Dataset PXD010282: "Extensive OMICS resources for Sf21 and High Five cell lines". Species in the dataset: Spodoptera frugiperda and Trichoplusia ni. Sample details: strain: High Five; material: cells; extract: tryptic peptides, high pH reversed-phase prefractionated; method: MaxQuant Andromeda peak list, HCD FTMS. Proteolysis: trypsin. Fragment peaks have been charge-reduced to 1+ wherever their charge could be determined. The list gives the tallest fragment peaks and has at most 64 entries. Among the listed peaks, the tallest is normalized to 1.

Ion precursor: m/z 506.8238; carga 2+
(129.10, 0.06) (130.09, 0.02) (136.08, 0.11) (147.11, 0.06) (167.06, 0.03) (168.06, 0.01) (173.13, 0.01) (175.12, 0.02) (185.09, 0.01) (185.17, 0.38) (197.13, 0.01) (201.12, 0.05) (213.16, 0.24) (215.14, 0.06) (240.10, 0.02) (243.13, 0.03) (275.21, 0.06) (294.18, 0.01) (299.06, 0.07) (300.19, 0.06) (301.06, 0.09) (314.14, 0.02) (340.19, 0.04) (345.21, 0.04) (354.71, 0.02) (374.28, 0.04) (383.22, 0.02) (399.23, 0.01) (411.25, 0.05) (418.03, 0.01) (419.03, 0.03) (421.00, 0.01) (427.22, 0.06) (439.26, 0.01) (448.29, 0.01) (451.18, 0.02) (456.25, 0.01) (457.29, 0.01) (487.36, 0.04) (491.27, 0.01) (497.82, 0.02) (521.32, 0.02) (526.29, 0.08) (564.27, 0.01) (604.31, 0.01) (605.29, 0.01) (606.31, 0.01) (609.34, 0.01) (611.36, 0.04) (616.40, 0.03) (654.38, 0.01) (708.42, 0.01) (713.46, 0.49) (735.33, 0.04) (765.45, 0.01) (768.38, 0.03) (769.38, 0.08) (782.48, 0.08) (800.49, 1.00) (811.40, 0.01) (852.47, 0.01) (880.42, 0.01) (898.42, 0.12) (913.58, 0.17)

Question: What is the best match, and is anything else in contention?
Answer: VLSPELVKK, 99%

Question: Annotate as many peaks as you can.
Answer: 129.10 y1-H2O | 130.09 y1-NH3 | 147.11 y1 | 173.13 int. LS-CO | 185.09 int. SP | 185.17 a2 | 201.12 int. LS | 213.16 b2 | 215.14 int. EL-CO | 243.13 int. EL | 275.21 y2 | 300.19 b3 | 314.14 int. SPE | 340.19 int. PEL | 374.28 y3 | 427.22 int. LSPE | 439.26 int. PELV | 448.29 y8-H2O 2+ | 457.29 y8 2+ | 487.36 y4 | 497.82 precursor-H2O 2+ | 526.29 b5 | 616.40 y5 | 713.46 y6 | 782.48 y7-H2O | 800.49 y7 | 913.58 y8

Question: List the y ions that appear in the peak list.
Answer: y1, y2, y3, y4, y5, y6, y7 and y8.

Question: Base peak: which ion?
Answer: Ion y7 is the peak at m/z 800.49: the last 7 residues (SPELVKK), charge 1+.

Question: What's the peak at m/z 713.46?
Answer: mz=713.46; ion=y6; description=the last 6 residues (PELVKK), charge 1+

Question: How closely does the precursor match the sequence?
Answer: Computed m/z 506.8237, giving +0.2 ppm error.